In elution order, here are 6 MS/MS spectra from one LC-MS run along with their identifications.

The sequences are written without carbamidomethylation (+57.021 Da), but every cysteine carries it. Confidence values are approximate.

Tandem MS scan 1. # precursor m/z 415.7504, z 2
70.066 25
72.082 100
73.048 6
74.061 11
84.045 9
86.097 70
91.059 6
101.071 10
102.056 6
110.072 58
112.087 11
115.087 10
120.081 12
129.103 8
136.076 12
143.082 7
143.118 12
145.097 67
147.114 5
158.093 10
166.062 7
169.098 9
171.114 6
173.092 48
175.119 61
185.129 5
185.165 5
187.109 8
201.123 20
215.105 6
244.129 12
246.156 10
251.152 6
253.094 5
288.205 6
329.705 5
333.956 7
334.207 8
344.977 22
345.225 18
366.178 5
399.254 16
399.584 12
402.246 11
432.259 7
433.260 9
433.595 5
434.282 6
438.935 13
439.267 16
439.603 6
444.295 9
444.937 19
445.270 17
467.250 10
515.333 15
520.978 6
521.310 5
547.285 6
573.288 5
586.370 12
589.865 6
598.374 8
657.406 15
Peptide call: TAAALLNR with an M+1 precursor
Estimated confidence: 98%
Backbone bonds with an ion: 5 of 7
Measured neutral mass: 829.486 Da (M+1 peak)
Peaks accounted for:
a1: 74.061
immonium L/I: 86.097
immonium R-17: 112.087
a2: 145.097
y1-17: 158.093
b2: 173.092
y1: 175.119
b3: 244.129
y3: 402.246
y4: 515.333
y5: 586.370
y6: 657.406

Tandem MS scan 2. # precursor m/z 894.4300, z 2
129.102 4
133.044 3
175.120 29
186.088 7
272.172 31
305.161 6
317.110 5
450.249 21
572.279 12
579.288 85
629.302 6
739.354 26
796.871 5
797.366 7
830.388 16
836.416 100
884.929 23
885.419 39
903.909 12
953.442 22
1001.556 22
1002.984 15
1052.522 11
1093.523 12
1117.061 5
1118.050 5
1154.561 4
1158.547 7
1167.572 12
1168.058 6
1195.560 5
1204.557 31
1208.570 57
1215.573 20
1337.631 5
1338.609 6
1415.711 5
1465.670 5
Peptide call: DSGGVRGPGGGPVDEGAFR with an M+1 precursor
Estimated confidence: 99%
Backbone bonds with an ion: 8 of 18
Measured neutral mass: 1786.845 Da (M+1 peak)
Peaks accounted for:
y1: 175.120
y2-17: 305.161
b4: 317.110
y4: 450.249
b6: 572.279
y5: 579.288
b7: 629.302
y18^2: 836.416
precursor-18^2: 884.929
precursor-17^2: 885.419
y12: 1158.547
b14: 1208.570
y13: 1215.573
b17: 1465.670

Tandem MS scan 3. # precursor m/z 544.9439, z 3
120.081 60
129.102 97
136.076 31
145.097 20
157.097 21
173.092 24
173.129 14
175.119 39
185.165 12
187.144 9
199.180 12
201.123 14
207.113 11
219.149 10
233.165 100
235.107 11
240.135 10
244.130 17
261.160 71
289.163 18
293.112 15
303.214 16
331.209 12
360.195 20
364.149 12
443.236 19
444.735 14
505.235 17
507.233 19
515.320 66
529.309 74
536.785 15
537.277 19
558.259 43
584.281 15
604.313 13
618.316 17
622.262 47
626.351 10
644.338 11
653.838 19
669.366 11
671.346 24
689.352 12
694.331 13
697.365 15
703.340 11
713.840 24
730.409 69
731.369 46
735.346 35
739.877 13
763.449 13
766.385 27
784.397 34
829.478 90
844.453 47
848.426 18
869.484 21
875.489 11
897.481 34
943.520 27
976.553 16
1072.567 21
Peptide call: TDRPGGISLLDM[Oxidation]AGGR with an M+1 precursor
Estimated confidence: 99%
Backbone bonds with an ion: 9 of 15
Measured neutral mass: 1631.810 Da (M+1 peak)
Peaks accounted for:
y1: 175.119
y3: 289.163
y4: 360.195
y5-64: 443.236
y5: 507.233
b6: 584.281
y6: 622.262
a7: 669.366
y7-64: 671.346
b7: 697.365
y7: 735.346
b8-18: 766.385
b8: 784.397
y8: 848.426
a9: 869.484
b9: 897.481

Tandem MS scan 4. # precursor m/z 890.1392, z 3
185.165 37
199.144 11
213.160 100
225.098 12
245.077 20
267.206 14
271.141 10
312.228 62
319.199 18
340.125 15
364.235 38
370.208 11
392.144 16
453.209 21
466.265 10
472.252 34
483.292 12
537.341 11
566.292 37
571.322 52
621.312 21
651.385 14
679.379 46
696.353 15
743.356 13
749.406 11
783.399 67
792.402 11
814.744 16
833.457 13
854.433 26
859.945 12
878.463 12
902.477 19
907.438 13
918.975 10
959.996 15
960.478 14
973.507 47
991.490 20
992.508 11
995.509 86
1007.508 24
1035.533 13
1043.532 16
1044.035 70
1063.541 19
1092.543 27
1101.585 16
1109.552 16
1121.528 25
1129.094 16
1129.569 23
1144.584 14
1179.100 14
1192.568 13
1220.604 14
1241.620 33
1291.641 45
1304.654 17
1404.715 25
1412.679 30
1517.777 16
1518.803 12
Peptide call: LLHSDLPGPVNIGNPHEMSILDTAK
Estimated confidence: 90%
Backbone bonds with an ion: 12 of 24
Measured neutral mass: 2667.396 Da
Peaks accounted for:
y3: 319.199
int. HSD: 340.125
b3: 364.235
int. LHSD: 453.209
b5: 566.292
y11^2: 621.312
a6: 651.385
b6: 679.379
y23^3: 814.744
b8: 833.457
y8: 878.463
y19^2: 995.509
y9: 1007.508
y20-17^2: 1043.532
y21^2: 1109.552
y10: 1144.584
y11: 1241.620
y13: 1412.679
Likely interfering peptide: VLVVGNPANTNALIAQTHAPDVPAER/3 at m/z 889.81, with b2 213.160, b3 312.228, y4 472.252, y5 571.322, y7 783.399, y8 854.433, y9 991.490, y10 1092.543, y11 1220.604, y12 1291.641, y13 1404.715

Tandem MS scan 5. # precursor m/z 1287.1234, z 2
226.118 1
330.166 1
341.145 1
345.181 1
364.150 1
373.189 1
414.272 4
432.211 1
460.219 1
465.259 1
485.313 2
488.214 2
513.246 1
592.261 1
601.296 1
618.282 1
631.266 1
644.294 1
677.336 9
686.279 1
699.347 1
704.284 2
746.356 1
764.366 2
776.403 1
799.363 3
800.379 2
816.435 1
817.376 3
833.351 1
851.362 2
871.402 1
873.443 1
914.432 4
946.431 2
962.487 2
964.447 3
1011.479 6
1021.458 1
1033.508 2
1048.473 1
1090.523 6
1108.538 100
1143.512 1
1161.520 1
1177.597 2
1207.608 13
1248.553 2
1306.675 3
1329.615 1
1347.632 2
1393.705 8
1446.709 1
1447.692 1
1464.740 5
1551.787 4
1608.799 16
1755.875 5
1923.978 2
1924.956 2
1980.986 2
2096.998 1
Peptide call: IDTFDGPAFGSASVVPPGGRPDSPTAG with an M+1 precursor
Estimated confidence: 99%
Backbone bonds with an ion: 17 of 26
Measured neutral mass: 2572.232 Da (M+1 peak)
Peaks accounted for:
int. GPA: 226.118
b3: 330.166
int. DGPA: 341.145
y4: 345.181
int. DTF: 364.150
int. GPAF: 373.189
y5: 432.211
int. PAFGS: 460.219
int. PPGGR: 465.259
b5: 592.261
b6-18: 631.266
y7: 644.294
y17^2: 776.403
b8-18: 799.363
y8: 800.379
b8: 817.376
y10: 914.432
b9-18: 946.431
y21^2: 962.487
b9: 964.447
y11: 1011.479
b10: 1021.458
y12-18: 1090.523
y12: 1108.538
b12-18: 1161.520
y13: 1207.608
b13-18: 1248.553
y14: 1306.675
b14-18: 1347.632
y15: 1393.705
b15-18: 1446.709
y16-17: 1447.692
y16: 1464.740
y17: 1551.787
y18: 1608.799
y19: 1755.875
y21: 1923.978
y22: 1980.986

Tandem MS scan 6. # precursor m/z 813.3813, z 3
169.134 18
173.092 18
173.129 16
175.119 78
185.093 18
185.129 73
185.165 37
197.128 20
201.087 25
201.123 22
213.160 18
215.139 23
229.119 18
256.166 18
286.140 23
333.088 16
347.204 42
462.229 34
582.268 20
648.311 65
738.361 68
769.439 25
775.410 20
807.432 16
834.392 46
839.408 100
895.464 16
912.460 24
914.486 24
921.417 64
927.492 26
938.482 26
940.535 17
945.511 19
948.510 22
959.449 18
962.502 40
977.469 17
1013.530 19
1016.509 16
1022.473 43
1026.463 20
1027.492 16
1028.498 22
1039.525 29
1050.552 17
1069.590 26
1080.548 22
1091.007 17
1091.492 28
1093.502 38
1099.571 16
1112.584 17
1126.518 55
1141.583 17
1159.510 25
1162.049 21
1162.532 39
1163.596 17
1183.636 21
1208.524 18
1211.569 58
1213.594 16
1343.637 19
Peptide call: LAAEVDRLCAEDATSWWDATR with an M+2 precursor
Estimated confidence: 99%
Backbone bonds with an ion: 13 of 20
Measured neutral mass: 2437.122 Da (M+2 peak)
Peaks accounted for:
y1: 175.119
b2: 185.129
b3: 256.166
y3: 347.204
y4: 462.229
y5: 648.311
y6: 834.392
y7: 921.417
y8: 1022.473
y17^2: 1026.463
y18^2: 1091.007
y9: 1093.502
b10: 1099.571
y19^2: 1126.518
y10: 1208.524
b11-17: 1211.569
b12: 1343.637

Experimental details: Sampled organism(s): Frankia alni ACN14a. Sample conditions: strain: ACN14a. Proteolysis: trypsin. The measurements were made on Q Exactive.